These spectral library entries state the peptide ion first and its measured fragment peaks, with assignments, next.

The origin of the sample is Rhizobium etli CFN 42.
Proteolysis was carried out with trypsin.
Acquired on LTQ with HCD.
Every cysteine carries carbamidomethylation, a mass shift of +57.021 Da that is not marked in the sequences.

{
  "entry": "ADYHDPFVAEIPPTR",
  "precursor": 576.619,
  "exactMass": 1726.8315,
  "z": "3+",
  "msms": {"110.072": [6, "imm H"], "120.081": [8, "imm F"], "129.111": 39, "136.076": [4, "imm Y"], "146.137": 4, "175.120": [20, "y1"], "178.261": 30, "178.271": 5, "181.098": 4, "185.093": 6, "197.129": 4, "201.088": 15, "209.093": 5, "211.181": 5, "213.088": 5, "214.156": 4, "215.140": 14, "229.120": 4, "235.641": [22, "y4 2+"], "259.222": 44, "287.217": 12, "316.098": 5, "326.173": 5, "348.245": 4, "373.221": [13, "y3"], "409.680": 9, "437.205": 11, "459.215": 6, "461.329": 4, "470.274": [100, "y4"], "517.276": 4, "548.361": 14, "583.359": [15, "y5"], "591.314": 7, "602.223": [18, "b5"], "614.370": 7, "637.342": 6, "650.350": 12, "685.406": 9, "695.434": 7, "696.435": 12, "702.819": 6, "712.400": [14, "y6"], "713.384": 7, "721.386": 6, "736.414": 5, "752.306": 8, "783.440": [23, "y7"], "798.486": 6, "801.391": 17, "808.417": 5, "810.459": 6, "811.461": 20, "846.343": [19, "b7"], "865.390": 38, "909.466": 14, "911.569": 7, "914.505": 6, "924.541": 5, "945.415": [17, "b8"], "978.472": 5, "1016.451": [15, "b9"], "1053.557": 6, "1145.495": [27, "b10"]}
}
Probability: 99%

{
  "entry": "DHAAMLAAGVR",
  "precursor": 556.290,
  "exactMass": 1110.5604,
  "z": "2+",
  "msms": {"110.072": [22, "imm H"], "129.111": 38, "136.076": 6, "171.114": 6, "173.129": 6, "175.120": [33, "y1"], "178.261": 19, "181.110": [6, "internal HA-CO"], "209.105": [17, "internal HA"], "225.099": [15, "a2"], "235.084": [7, "b2-H2O"], "236.068": 12, "251.151": 8, "253.095": [94, "b2"], "255.083": 5, "274.189": [6, "y2"], "289.160": 6, "302.191": 18, "304.197": 6, "306.121": [11, "b3-H2O"], "323.184": 14, "324.132": [46, "b3"], "351.179": 23, "354.223": 8, "377.159": [5, "b4-H2O"], "389.226": 5, "392.731": 8, "395.169": [20, "b4"], "402.248": [6, "y4"], "411.668": 6, "428.213": 6, "436.269": 9, "448.247": 6, "449.771": 27, "464.264": 13, "473.285": [15, "y5"], "476.306": 9, "482.230": 5, "485.289": 9, "498.775": [14, "y10 2+"], "499.284": 8, "522.745": 6, "523.747": 28, "526.211": [7, "b5"], "527.818": 10, "534.304": 16, "538.770": 10, "546.740": 10, "547.288": [29, "p-H2O 2+"], "547.339": 13, "586.370": [24, "y6"], "600.390": 6, "625.332": 8, "647.393": 11, "648.390": 64, "717.410": [37, "y7"], "739.378": 8, "740.360": 34, "758.346": 6, "761.475": 42, "784.455": 12, "788.448": [76, "y8"], "859.486": [100, "y9"], "912.513": 5}
}
Probability: 99%

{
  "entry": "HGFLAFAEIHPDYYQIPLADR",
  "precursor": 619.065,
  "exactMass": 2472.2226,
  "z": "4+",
  "msms": {"110.072": [6, "imm H"], "120.082": [3, "imm F"], "129.111": 28, "130.066": 4, "136.077": [17, "imm Y"], "159.093": 2, "175.120": [11, "y1"], "178.259": 3, "183.150": [5, "internal IP-CO"], "195.089": [6, "b2"], "211.145": [3, "internal IP"], "213.088": [2, "internal PD"], "251.152": [2, "internal IH"], "286.165": [26, "y5 2+"], "342.158": [5, "b3"], "361.185": [9, "y3"], "364.127": 3, "366.179": 2, "376.152": [3, "internal PDY"], "455.242": [4, "b4"], "463.197": 2, "474.270": [10, "y4"], "509.232": 2, "526.281": [7, "b5"], "539.217": [2, "internal PDYY"], "549.317": 12, "554.295": [3, "y5-NH3"], "562.292": [2, "b10 2+"], "571.323": [100, "y5"], "622.315": 4, "662.402": 3, "667.275": [4, "internal PDYYQ"], "668.333": [8, "b12 2+"], "673.349": [3, "b6"], "684.408": [6, "y6"], "721.386": 4, "735.865": [8, "y12-NH3 2+"], "744.386": [2, "b7"], "749.443": 3, "749.863": [33, "b13 2+"], "755.445": 2, "776.462": 5, "792.420": 2, "804.452": 2, "809.451": 3, "817.398": 8, "831.395": [22, "b14 2+"], "839.908": 10, "873.426": [5, "b8"], "874.440": 4, "875.539": 3, "877.501": 4, "881.427": 5, "891.473": 7, "895.425": [27, "b15 2+"], "929.464": 2, "986.508": [6, "b9"], "1063.583": 5, "1064.591": 6, "1080.608": 11, "1107.647": 2, "1123.573": [13, "b10"], "1135.634": 4, "1335.612": 2}
}
Probability: 99%

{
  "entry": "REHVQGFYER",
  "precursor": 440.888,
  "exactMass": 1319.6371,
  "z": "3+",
  "msms": {"110.072": [12, "imm H"], "112.088": [4, "imm R-NH3"], "115.051": 7, "120.082": [9, "imm F"], "129.111": 12, "136.077": [14, "imm Y"], "143.046": 3, "157.109": [4, "y1-H2O"], "158.093": [4, "y1-NH3"], "175.120": [37, "y1"], "178.266": 7, "198.112": 17, "199.181": 3, "212.110": [17, "b3 2+"], "229.175": 4, "246.157": 3, "247.646": 3, "257.089": 6, "261.644": [5, "b4 2+"], "269.126": [4, "b2-NH3"], "270.157": 8, "274.116": 4, "286.153": [10, "b2"], "287.136": [3, "y2-NH3"], "288.205": 9, "304.162": [9, "y2"], "311.676": 4, "325.674": [12, "b5 2+"], "333.193": 4, "336.704": 4, "342.187": 9, "352.187": 4, "354.185": [8, "b6 2+"], "369.263": 6, "385.149": 3, "391.186": [7, "y6-H2O 2+"], "395.217": [18, "a3"], "405.204": [7, "b3-H2O"], "406.183": [3, "b3-NH3"], "408.262": 5, "412.232": 9, "413.722": 3, "418.224": 4, "423.212": [100, "b3"], "423.699": 6, "425.264": 13, "432.213": 9, "435.214": [3, "p-NH3 3+"], "450.200": [5, "y3-NH3"], "467.227": [20, "y3"], "482.288": 4, "494.286": [20, "a4"], "496.302": 16, "522.281": [29, "b4"], "575.318": 4, "607.334": 4, "614.296": [12, "y4"], "624.364": 6, "671.318": [68, "y5"], "707.360": [6, "b6"], "781.369": [4, "y6-H2O"], "782.351": [30, "y6-NH3"], "799.377": [34, "y6"], "898.444": [6, "y7"]}
}
Probability: 99%

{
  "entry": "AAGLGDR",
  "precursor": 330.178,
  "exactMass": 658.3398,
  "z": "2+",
  "msms": {"110.072": 12, "112.088": [5, "imm R-NH3"], "115.087": [35, "a2"], "116.071": 7, "128.104": 3, "129.067": 3, "129.103": 3, "129.111": 88, "130.062": 3, "136.077": 18, "140.071": 4, "141.103": 3, "143.082": [16, "b2"], "143.119": 9, "155.119": 3, "157.110": [3, "y1-H2O"], "158.093": [20, "y1-NH3"], "173.129": 13, "175.120": [100, "y1"], "178.261": 7, "182.130": 3, "183.114": 8, "185.093": 4, "200.104": [7, "b3"], "201.124": 7, "229.131": 3, "229.623": 19, "240.135": 3, "245.126": 13, "246.157": 9, "257.170": 8, "258.157": 4, "262.152": 66, "273.121": [6, "y2-NH3"], "285.165": 30, "290.147": [7, "y2"], "292.106": 3, "304.163": 4, "306.161": 4, "308.189": 4, "312.180": 4, "317.195": 24, "321.665": [3, "p-NH3 2+"], "347.169": [26, "y3"], "348.245": 7, "357.226": 8, "361.185": 25, "374.217": 10, "375.237": 55, "389.199": 7, "430.279": 10, "431.283": 12, "433.208": 5, "441.211": 4, "458.238": 30, "460.254": [9, "y4"], "482.239": 4, "495.281": 4, "500.248": [5, "y5-NH3"], "517.275": [61, "y5"], "545.271": 8, "547.343": 5, "558.347": 6, "588.313": [16, "y6"]}
}
Probability: 98%